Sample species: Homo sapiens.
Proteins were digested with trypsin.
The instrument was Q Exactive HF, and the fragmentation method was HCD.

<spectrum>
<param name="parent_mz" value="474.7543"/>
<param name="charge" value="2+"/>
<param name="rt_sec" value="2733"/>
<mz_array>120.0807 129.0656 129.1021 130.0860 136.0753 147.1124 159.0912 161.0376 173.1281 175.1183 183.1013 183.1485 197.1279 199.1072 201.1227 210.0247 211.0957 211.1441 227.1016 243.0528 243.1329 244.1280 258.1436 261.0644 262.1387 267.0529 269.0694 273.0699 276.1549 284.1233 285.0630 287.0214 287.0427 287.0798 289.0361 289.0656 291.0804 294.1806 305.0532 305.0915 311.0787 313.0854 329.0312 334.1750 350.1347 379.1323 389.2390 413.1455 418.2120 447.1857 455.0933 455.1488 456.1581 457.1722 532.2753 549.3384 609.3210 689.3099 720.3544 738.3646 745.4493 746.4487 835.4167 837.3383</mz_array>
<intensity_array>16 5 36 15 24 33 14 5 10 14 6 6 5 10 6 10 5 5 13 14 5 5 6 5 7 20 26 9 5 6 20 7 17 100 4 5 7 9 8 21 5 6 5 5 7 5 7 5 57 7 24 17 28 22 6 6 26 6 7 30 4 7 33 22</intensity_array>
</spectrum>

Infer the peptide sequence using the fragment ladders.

A precursor at m/z 474.7543 with charge 2+ means a neutral mass of 947.494 Da.

y series | from C-terminus | start H2O + H+ (19.018):
y1 147.1124: +128.0946 = K
y2 276.1549: +129.0425 = E
y3 389.2390: +113.0841 = L/I
y5 609.3210: +220.0820 = a mass that would fit G + Y
y6 738.3646: +129.0436 = E
y7 835.4167: +97.0521 = P
Gap between the last y ion and the whole peptide (MH+): 113.08 = L/I

From these steps alone: LPE{220.0820}LEK. Leu and Ile weigh the same, so both are written L.

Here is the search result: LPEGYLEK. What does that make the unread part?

GY weighs 220.085, for the gap of 220.0820.
Peptide mass: 947.496 Da (calculated).

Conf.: almost certain
Peaks accounted for: {"y_1-H2O": 129.1021, "y_1-NH3": 130.0860, "imm. Y": 136.0753, "y_1": 147.1124, "a_2": 183.1485, "b_2": 211.1441, "y_2-H2O": 258.1436, "y_2": 276.1549, "int PEG": 284.1233, "int GYL": 334.1750, "int EGY": 350.1347, "y_3": 389.2390, "y_7 2+": 418.2120, "int PEGY": 447.1857, "y_5": 609.3210, "int PEGYLE": 689.3099, "y_6-H2O": 720.3544, "y_6": 738.3646, "y_7": 835.4167}